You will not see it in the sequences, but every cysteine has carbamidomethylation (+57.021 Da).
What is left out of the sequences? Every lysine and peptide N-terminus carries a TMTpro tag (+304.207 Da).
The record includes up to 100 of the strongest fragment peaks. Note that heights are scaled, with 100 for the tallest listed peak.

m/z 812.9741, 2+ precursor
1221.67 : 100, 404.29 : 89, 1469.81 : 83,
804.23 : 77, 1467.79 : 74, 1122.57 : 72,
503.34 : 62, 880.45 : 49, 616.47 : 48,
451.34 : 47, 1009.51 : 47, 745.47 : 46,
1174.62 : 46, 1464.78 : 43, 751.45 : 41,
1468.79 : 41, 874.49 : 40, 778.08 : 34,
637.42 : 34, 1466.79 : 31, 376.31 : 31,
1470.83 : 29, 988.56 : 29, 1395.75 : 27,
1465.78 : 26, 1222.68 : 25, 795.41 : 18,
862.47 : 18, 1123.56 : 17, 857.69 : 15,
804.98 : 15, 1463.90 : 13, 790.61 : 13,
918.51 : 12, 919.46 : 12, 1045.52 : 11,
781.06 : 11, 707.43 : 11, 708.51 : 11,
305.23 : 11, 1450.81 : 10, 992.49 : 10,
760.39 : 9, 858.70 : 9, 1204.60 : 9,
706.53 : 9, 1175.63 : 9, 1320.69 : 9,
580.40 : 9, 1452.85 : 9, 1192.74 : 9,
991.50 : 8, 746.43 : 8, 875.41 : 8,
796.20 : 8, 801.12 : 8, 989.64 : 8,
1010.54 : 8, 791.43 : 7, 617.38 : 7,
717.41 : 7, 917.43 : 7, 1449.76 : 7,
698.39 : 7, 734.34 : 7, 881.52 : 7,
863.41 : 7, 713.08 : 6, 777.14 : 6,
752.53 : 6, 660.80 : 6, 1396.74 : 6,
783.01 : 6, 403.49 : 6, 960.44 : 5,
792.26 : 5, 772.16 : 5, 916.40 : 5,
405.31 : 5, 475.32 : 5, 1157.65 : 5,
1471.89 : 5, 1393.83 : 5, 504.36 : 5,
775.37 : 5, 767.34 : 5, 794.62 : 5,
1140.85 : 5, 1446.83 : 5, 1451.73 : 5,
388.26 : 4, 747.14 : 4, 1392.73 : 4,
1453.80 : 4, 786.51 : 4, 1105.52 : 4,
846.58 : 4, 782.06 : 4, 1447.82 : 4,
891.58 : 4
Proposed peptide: VVLEENGEK
ID confidence: 0.99
PTMs: only the fixed ones
Calculated monoisotopic mass: 1623.9329 Da
Precursor error: +0.5 ppm
Bond coverage: 8 of 8
Source protein: Spindle assembly abnormal protein 6 homolog (SASS6, Q6UVJ0)
Protein positions: 353-361
Observed mass: 1623.934 Da
Peaks accounted for: a1 376.31 | b1 404.29 | b1 M+1 405.31 | y1 451.34 | a2 475.32 | b2 503.34 | b2 M+1 504.36 | y2 580.40 | b3 616.47 | b3 M+1 617.38 | y3 637.42 | y4-NH3 734.34 | b4 745.47 | b4 M+1 746.43 | y4 751.45 | y4 M+1 752.53 | precursor-H2O^2 804.23 | a5 846.58 | y5-H2O 862.47 | b5 874.49 | b5 M+1 875.41 | y5 880.45 | y5 M+1 881.52 | b6 988.56 | b6 M+1 989.64 | y6-H2O 991.50 | y6-NH3 992.49 | y6 1009.51 | y6 M+1 1010.54 | b7 1045.52 | y7-NH3 1105.52 | y7 1122.57 | y7 M+1 1123.56 | b8-NH3 1157.65 | b8 1174.62 | b8 M+1 1175.63 | y8-NH3 1204.60 | y8 1221.67 | y8 M+1 1222.68

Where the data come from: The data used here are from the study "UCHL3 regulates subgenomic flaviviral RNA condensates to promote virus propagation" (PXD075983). The sample derives from Homo sapiens. Proteolysis: trypsin. The measurements used Q Exactive HF as the mass spectrometer and CID for fragmentation. Fragments were measured at unit resolution, so match them within 0.5 m/z.